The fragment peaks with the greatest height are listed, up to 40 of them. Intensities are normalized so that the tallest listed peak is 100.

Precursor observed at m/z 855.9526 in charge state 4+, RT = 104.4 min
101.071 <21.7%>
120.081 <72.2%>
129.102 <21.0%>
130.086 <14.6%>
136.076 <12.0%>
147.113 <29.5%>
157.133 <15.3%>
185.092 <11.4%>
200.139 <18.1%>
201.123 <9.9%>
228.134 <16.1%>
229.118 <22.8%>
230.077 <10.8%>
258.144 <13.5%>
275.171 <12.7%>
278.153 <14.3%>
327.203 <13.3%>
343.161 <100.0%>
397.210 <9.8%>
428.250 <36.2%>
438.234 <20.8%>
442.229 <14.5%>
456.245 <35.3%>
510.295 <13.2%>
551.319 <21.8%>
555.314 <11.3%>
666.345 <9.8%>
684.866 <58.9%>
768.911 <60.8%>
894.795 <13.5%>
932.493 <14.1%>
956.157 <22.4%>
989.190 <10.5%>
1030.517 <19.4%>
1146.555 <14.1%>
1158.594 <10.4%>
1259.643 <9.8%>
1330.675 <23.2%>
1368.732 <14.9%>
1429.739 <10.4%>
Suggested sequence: LDNLVAIFDINRLGQSDPAPLQHQVDIYQK
Chance of being right: 99%
Next best: n/a
Mods: none
Molecular formula: C153H242N42O47
Calculated mass: 3419.7838 Da
Bonds covered: 14 of 29
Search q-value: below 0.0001
Fragment matches:
| m/z | ion |
|---|---|
| 101.071 | immonium Q |
| 120.081 | immonium F |
| 129.102 | y1-H2O |
| 130.086 | y1-NH3 |
| 136.076 | immonium Y |
| 147.113 | y1 |
| 200.139 | internal NL-CO |
| 201.123 | a2 |
| 228.134 | internal NL |
| 229.118 | b2 |
| 230.077 | internal DN |
| 258.144 | y2-NH3 |
| 275.171 | y2 |
| 327.203 | internal NLV |
| 343.161 | b3 |
| 428.250 | a4 |
| 438.234 | y3 |
| 442.229 | internal DNLV |
| 456.245 | b4 |
| 551.319 | y4 |
| 555.314 | b5 |
| 666.345 | y5 |
| 684.866 | y11++ |
| 768.911 | y13++ |
| 894.795 | y23+++ |
| 932.493 | y24+++ |
| 956.157 | y25+++ |
| 989.190 | y26+++ |
| 1158.594 | y9 |
| 1259.643 | y22-NH3++ |
| 1368.732 | y11 |

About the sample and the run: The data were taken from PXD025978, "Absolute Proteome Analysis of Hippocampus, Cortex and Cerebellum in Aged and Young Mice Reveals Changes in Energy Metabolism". The sample material stems from Mus musculus. Recorded for this sample: strain: C57BL/10J; extract: SDS lysate, MED FASP LysC and trypsin digest. The protease used was trypsin. Fragmentation: HCD; instrument: Q Exactive HF.